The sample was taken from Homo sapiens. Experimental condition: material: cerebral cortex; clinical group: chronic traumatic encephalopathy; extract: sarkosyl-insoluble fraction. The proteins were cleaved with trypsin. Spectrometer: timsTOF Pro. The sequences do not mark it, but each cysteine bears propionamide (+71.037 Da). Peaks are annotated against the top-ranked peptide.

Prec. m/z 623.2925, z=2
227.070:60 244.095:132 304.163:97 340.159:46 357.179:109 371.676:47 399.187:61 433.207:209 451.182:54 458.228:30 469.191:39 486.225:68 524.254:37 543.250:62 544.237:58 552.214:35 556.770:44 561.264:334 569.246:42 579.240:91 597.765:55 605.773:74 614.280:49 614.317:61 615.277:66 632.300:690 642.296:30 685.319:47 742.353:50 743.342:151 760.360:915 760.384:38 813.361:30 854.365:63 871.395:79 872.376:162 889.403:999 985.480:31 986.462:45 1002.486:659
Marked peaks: b2-NH3 at 227.070; b2 at 244.095; y2 at 304.163; b3 at 357.179; y6-H2O^2+ at 371.676; y3 at 433.207; a4 at 458.228; b4-NH3 at 469.191; b4 at 486.225; y4-H2O at 543.250; y4-NH3 at 544.237; y9-H2O^2+ at 556.770; y4 at 561.264; b5 at 614.280; y5-NH3 at 615.277; y5 at 632.300; b6 at 685.319; y6-H2O at 742.353; y6-NH3 at 743.342; y6 at 760.360; y7-H2O at 871.395; y7-NH3 at 872.376; y7 at 889.403; y8 at 1002.486
Likeliest peptide: DQLEQAQEER, probability 0.99
Modified residues: none
Formula: C49H80N16O22
Theoretical neutral mass: 1244.5633 Da
Bond coverage: 7 of 9
Protein match: GRIP1-associated protein 1 (GRIPAP1, Q4V328)
Neutral mass: 1244.570 Da